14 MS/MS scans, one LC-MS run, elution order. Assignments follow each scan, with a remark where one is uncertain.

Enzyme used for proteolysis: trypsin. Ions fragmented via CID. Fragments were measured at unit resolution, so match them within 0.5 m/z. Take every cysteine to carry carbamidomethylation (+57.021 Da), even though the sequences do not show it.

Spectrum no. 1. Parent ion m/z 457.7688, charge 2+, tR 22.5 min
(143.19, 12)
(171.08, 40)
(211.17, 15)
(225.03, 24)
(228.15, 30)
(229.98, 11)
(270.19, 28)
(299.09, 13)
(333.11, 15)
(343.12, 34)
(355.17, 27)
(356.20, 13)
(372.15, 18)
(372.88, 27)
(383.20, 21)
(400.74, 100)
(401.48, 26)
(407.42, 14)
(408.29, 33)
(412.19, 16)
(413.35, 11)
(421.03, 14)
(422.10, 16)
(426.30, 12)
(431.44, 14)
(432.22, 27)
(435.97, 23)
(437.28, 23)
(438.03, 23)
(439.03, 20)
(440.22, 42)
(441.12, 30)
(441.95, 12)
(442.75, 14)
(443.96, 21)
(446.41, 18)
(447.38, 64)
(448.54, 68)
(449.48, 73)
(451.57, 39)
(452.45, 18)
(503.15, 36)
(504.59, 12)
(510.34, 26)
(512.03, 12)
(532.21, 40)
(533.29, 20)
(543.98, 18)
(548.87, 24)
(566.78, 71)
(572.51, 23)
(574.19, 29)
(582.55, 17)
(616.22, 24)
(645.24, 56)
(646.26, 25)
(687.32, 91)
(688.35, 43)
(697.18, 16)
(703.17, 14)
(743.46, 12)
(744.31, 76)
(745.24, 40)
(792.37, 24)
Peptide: VAVLAQGEK [medium]
Assigned peaks: a2 at 143.19 | b2 at 171.08 | b3 at 270.19 | y3 at 333.11 | y7²⁺ at 372.88 | b4 at 383.20 | y8²⁺ at 408.29 | parent-H2O²⁺ at 448.54 | y5 at 532.21 | y6 at 645.24 | y6 isotope at 646.26 | y7 at 744.31 | y7 isotope at 745.24

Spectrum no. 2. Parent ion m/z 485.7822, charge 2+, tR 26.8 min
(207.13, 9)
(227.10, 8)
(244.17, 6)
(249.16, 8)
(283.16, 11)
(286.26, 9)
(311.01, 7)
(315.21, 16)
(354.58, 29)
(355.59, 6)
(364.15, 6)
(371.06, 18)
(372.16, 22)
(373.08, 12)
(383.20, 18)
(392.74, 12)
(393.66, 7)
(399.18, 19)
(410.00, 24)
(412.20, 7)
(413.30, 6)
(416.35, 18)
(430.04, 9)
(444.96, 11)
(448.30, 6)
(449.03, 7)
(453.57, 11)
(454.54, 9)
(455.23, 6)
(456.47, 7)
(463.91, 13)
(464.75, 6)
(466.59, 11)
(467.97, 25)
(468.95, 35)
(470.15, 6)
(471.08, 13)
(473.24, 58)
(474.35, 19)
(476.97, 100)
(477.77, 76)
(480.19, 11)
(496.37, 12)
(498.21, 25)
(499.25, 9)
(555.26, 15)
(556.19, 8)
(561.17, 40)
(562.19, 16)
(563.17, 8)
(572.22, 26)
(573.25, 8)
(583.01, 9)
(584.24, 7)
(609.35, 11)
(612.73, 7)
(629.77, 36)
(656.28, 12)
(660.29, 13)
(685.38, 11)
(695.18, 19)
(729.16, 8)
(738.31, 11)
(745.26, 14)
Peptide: GDLLVGTPAK [medium]
Assigned peaks: y3 at 315.21 | b4 at 399.18 | y4 at 416.35 | y5-H2O at 455.23 | y5 at 473.24 | y5 isotope at 474.35 | parent-H2O²⁺ at 476.97 | b5-H2O at 480.19 | b5 at 498.21 | b5 isotope at 499.25 | b6 at 555.26 | b6 isotope at 556.19 | y6 at 572.22 | y6 isotope at 573.25 | b7 at 656.28 | y7 at 685.38

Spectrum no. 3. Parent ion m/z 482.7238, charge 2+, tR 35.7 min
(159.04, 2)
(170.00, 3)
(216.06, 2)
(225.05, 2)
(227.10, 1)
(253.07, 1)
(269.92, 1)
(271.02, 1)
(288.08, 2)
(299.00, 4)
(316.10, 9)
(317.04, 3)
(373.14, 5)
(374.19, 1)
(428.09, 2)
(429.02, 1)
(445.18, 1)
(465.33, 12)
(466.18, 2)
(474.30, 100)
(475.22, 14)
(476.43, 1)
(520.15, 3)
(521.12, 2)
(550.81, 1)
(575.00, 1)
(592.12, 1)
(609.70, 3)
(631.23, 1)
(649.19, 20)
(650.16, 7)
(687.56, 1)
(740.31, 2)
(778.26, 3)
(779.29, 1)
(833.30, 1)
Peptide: WEEFPEK [medium]
Assigned peaks: b2-NH3 at 299.00 | b2 at 316.10 | y3 at 373.14 | y3 isotope at 374.19 | b3-NH3 at 428.09 | y4 at 520.15 | y4 isotope at 521.12 | y5 at 649.19 | y5 isotope at 650.16 | y6 at 778.26 | y6 isotope at 779.29

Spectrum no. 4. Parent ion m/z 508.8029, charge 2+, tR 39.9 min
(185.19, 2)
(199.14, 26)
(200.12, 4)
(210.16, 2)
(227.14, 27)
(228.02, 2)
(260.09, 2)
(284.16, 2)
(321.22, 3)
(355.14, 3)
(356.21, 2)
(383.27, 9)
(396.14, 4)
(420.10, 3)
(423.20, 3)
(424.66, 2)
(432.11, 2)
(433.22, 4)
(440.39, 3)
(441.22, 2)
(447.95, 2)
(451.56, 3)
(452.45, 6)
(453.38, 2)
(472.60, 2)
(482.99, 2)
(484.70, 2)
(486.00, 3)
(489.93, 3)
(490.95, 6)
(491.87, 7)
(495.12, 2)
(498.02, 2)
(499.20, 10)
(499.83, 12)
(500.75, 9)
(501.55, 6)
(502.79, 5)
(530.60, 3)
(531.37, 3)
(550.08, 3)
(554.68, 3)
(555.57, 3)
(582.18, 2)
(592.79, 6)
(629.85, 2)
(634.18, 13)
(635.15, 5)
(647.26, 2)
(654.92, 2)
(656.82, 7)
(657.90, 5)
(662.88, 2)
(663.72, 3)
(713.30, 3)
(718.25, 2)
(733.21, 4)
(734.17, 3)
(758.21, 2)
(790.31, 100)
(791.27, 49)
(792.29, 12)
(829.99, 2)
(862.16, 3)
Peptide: IIGVDVVSSK [fairly high]
Mods: none
Precursor mass error: -0.1 ppm
Bonds covered: 5 of 9
Assigned peaks: a2 at 199.14 | b2 at 227.14 | b3 at 284.16 | y3 at 321.22 | a4 at 355.14 | b4 at 383.27 | y4 at 420.10 | parent-H2O²⁺ at 499.83 | y6 at 634.18 | y6 isotope at 635.15 | y7 at 733.21 | y8 at 790.31 | y8 isotope at 791.27

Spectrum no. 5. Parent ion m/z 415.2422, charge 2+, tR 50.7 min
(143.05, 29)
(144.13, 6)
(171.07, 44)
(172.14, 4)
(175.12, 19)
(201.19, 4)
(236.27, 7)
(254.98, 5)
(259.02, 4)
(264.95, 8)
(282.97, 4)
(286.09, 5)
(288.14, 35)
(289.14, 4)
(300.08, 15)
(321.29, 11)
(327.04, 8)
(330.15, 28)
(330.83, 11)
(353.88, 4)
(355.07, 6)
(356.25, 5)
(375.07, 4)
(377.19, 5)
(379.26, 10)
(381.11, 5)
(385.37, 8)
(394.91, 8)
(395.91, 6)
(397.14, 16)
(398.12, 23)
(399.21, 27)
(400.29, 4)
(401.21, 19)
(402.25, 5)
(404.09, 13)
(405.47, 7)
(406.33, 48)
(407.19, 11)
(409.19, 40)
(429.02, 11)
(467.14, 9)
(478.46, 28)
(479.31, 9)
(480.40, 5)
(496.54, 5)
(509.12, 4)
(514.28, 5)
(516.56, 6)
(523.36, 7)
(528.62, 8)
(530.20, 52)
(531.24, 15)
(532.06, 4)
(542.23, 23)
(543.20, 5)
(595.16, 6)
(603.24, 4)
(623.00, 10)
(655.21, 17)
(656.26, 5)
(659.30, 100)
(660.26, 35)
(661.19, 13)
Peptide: GLEELLR [medium]
Assigned peaks: a2 at 143.05 | b2 at 171.07 | y1 at 175.12 | y2 at 288.14 | b3 at 300.08 | y5²⁺ at 330.15 | y3 at 401.21 | y3 isotope at 402.25 | parent-H2O²⁺ at 406.33 | b4 at 429.02 | y4 at 530.20 | y4 isotope at 531.24 | b5 at 542.23 | b5 isotope at 543.20 | b6 at 655.21 | b6 isotope at 656.26 | y5 at 659.30 | y5 isotope at 660.26

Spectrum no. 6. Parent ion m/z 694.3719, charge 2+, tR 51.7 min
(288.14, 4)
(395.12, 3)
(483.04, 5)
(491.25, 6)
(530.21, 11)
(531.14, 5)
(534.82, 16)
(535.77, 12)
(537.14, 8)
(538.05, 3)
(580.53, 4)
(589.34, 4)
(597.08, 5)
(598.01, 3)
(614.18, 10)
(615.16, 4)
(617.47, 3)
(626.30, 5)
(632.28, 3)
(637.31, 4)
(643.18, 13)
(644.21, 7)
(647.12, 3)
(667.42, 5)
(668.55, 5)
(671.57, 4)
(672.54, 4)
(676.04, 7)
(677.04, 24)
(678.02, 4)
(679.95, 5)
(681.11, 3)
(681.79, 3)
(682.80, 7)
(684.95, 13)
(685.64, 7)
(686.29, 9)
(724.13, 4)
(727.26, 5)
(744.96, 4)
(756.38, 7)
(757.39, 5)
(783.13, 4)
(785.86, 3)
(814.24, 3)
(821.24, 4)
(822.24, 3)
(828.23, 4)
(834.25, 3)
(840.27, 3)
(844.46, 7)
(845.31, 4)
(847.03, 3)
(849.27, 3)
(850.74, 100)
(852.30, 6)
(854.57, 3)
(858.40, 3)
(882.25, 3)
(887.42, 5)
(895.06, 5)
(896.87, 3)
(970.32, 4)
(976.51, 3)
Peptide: EVGSQMILNQIR [fairly high]
Mods: none
Precursor mass error: +0.2 ppm
Bonds covered: 5 of 11
Assigned peaks: y2 at 288.14 | y4 at 530.21 | b6-H2O at 614.18 | y5-NH3 at 626.30 | b6 at 632.28 | y5 at 643.18 | parent-H2O²⁺ at 684.95 | parent-NH3²⁺ at 686.29 | b7-H2O at 727.26 | y6 at 756.38 | b8-H2O at 840.27 | b8 at 858.40 | y7 at 887.42

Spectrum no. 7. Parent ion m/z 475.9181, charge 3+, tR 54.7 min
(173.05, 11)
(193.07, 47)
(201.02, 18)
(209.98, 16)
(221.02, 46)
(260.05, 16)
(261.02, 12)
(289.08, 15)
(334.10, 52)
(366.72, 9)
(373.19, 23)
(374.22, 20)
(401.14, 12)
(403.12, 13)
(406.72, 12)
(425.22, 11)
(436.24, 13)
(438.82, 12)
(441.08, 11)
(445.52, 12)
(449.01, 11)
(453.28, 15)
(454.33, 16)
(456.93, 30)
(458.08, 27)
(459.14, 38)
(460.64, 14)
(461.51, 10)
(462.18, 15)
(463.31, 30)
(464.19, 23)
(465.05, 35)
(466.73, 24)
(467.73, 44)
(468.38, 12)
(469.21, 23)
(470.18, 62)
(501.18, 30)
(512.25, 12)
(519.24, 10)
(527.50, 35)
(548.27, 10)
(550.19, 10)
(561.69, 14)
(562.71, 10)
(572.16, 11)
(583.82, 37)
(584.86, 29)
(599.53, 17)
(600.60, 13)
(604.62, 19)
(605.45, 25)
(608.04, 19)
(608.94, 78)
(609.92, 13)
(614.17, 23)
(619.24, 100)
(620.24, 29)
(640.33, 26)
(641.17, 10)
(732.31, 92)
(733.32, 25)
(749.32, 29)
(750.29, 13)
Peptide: AMGLHDYHQIIK [very low]; alternatively PVHESGSKVMLNK [very low]
Assigned peaks (top candidate): b3 or y2 at 260.05 | y3 or b4 at 373.19 | y6²⁺ at 401.14 | y7²⁺ at 459.14 | b8²⁺ at 463.31 | parent-H2O³⁺ at 470.18 | y4 at 501.18 | y8²⁺ or b9²⁺ at 527.50 | y9²⁺ or b10²⁺ at 583.82 | b11²⁺ at 640.33

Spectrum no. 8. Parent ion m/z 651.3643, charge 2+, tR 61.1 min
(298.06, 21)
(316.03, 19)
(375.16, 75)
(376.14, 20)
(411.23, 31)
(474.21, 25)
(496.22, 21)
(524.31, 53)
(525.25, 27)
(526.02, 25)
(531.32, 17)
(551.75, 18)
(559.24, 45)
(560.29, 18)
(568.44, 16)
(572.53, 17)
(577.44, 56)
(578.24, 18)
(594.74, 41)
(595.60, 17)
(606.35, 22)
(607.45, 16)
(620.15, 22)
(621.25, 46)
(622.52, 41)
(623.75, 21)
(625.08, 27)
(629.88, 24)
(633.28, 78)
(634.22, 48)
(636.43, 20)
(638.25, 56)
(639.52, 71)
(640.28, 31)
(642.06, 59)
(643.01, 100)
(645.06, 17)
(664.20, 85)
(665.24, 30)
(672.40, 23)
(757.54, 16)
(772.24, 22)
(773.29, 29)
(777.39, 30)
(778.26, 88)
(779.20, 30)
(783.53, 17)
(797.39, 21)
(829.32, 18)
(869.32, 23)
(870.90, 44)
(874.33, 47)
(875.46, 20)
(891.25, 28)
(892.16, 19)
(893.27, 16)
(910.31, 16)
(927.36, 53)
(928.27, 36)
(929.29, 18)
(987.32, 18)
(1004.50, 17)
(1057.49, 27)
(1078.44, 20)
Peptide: ALLLLNPDNYR [fairly high]
Mods: none
Precursor mass error: +0.1 ppm
Bonds covered: 5 of 10
Assigned peaks: b3 at 298.06 | b4 at 411.23 | b5 at 524.31 | y9²⁺ at 559.24 | b6 at 638.25 | parent-H2O²⁺ at 642.06 | y5 at 664.20 | y5 isotope at 665.24 | y6 at 778.26 | y6 isotope at 779.20 | y7 at 891.25 | y7 isotope at 892.16 | y8 at 1004.50

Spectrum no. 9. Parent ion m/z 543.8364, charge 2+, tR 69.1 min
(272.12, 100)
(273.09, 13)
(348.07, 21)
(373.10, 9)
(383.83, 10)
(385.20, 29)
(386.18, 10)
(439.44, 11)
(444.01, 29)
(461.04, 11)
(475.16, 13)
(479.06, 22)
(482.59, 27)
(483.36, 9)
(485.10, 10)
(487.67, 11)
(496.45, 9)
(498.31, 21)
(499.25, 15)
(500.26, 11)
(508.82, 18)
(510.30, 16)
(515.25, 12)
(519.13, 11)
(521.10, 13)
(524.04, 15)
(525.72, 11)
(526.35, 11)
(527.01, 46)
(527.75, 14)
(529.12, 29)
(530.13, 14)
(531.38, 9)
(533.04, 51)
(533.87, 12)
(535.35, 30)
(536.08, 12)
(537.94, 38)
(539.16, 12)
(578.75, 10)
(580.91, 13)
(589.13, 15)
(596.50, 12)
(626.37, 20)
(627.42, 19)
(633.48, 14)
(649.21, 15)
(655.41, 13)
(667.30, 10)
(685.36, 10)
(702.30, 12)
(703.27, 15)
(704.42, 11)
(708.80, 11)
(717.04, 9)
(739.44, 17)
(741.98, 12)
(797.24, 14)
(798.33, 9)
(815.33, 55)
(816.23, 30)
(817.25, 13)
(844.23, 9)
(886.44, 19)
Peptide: SLFLQILPR [fairly high]
Mods: none
Precursor mass error: -1.3 ppm
Bonds covered: 6 of 8
Assigned peaks: y2 at 272.12 | b3 at 348.07 | y3 at 385.20 | y3 isotope at 386.18 | y4 at 498.31 | y5 at 626.37 | b6-NH3 at 685.36 | b6 at 702.30 | y6 at 739.44 | b7 at 815.33 | b7 isotope at 816.23 | y7 at 886.44

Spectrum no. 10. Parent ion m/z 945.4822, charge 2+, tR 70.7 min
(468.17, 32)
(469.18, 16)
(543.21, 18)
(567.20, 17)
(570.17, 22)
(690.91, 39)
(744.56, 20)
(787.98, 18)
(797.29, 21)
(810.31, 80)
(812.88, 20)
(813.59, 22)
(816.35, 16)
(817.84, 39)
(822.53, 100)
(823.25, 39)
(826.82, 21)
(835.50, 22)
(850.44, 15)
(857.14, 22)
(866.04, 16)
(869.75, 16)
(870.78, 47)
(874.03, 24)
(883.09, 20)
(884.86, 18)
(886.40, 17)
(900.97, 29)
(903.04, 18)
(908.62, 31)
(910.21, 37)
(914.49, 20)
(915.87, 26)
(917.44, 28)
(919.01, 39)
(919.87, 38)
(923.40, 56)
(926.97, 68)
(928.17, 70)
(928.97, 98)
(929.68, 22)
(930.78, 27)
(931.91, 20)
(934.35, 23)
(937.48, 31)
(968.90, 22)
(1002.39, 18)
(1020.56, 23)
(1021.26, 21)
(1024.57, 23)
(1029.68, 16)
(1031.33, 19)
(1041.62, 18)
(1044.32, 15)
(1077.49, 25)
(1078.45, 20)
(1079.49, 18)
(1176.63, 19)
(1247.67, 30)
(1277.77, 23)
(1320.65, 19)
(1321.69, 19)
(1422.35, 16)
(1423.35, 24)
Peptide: DMPLLQDGPPPGGFPPVR [medium]
Assigned peaks: y4 at 468.17 | b5 at 570.17 | y16²⁺ at 822.53 | y9 at 923.40 | y10 at 1020.56 | y11 at 1077.49 | y11 isotope at 1078.45 | y13 at 1320.65 | y13 isotope at 1321.69

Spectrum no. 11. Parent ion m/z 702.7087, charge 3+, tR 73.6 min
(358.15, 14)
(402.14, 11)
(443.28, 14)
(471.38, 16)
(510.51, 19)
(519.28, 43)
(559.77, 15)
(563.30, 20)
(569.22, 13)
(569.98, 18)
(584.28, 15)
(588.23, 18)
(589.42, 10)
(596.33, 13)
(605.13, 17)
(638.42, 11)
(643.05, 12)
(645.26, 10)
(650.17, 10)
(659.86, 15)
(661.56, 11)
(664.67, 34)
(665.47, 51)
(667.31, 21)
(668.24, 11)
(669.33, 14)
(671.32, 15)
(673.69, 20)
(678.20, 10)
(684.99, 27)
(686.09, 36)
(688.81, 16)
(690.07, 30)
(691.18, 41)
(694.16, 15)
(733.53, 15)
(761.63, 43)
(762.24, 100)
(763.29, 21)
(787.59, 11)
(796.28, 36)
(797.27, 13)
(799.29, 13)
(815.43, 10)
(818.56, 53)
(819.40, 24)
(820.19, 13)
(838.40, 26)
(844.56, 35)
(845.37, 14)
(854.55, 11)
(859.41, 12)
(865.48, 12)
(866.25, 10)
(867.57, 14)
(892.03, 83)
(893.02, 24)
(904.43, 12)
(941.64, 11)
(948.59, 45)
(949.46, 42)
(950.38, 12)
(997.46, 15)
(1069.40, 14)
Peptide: LPLFLGSPEDIKELESYR [high]
Mods: none
Precursor mass error: -0.1 ppm
Bonds covered: 9 of 17
Assigned peaks: b4 at 471.38 | y8²⁺ at 519.28 | b5 at 584.28 | y5 at 667.31 | y5 isotope at 668.24 | y11²⁺ at 690.07 | y12²⁺ at 733.53 | y13²⁺ at 762.24 | y6 at 796.28 | y6 isotope at 797.27 | y14²⁺ at 818.56 | y15²⁺ at 892.03 | y16²⁺ at 948.59

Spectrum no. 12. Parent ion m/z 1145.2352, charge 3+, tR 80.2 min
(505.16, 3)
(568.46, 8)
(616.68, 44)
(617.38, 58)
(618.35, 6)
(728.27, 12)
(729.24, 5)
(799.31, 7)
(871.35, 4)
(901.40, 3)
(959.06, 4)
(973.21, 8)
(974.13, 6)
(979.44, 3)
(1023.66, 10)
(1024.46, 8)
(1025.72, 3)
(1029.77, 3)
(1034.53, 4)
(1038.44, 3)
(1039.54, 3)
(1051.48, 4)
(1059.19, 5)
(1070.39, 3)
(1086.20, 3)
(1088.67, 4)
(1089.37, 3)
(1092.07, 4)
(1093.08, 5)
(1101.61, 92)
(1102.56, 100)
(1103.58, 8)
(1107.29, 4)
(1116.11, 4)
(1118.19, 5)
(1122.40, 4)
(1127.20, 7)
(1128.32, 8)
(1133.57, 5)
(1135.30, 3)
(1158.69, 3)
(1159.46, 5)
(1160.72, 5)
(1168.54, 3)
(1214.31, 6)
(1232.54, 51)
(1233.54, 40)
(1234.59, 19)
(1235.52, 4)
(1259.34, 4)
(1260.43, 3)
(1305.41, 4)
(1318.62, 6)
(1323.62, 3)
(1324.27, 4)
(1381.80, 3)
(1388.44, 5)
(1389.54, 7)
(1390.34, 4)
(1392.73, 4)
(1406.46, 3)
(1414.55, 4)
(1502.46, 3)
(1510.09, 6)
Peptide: GYPVWADPNCVEPFLNENVPPPAAAPSIVNAK [fairly high]
Mods: only the fixed ones
Precursor mass error: +0.7 ppm
Bonds covered: 8 of 31
Assigned peaks: y12²⁺ at 568.46 | y13²⁺ at 616.68 | y7 at 728.27 | y7 isotope at 729.24 | y8 at 799.31 | y18²⁺ at 901.40 | y20²⁺ at 1023.66 | y11 at 1038.44 | b19²⁺ at 1101.61 | y22-H2O²⁺ at 1128.32 | y13 at 1232.54 | y13 isotope at 1233.54 | b11 at 1259.34 | b11 isotope at 1260.43 | b12 at 1388.44

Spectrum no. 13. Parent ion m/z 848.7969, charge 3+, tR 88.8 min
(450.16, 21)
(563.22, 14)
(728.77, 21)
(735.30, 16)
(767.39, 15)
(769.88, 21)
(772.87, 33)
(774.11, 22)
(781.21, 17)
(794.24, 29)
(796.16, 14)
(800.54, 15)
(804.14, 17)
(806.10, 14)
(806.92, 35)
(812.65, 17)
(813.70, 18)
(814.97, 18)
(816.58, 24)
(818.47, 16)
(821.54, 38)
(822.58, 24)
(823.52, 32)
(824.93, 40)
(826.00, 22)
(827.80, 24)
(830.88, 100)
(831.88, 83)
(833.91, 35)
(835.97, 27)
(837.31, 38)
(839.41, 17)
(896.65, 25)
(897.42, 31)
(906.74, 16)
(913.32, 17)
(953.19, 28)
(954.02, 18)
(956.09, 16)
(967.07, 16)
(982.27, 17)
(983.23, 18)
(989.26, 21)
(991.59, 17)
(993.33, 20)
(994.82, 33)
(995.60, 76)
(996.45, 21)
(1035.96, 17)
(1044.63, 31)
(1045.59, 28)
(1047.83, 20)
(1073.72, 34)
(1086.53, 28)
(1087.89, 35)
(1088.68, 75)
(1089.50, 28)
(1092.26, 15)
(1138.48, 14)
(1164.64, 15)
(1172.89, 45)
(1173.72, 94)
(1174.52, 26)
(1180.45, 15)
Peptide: unidentified

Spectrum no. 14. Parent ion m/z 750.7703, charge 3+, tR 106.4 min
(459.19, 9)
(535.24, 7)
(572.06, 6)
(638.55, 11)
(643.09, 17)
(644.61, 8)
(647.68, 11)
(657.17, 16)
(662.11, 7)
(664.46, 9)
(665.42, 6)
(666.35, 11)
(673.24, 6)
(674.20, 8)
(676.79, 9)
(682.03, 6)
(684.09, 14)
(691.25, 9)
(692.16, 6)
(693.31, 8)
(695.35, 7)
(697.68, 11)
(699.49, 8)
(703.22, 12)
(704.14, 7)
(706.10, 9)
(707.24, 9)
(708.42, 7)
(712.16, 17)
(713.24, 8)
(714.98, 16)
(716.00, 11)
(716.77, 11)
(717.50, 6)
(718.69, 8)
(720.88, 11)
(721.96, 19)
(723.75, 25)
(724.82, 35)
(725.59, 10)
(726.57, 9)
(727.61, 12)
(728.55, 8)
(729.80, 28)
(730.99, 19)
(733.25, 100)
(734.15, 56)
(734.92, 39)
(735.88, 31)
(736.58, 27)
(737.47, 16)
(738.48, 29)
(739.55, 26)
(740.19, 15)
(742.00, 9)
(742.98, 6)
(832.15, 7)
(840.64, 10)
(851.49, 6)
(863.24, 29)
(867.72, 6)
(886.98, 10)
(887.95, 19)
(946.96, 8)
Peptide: no peptide assigned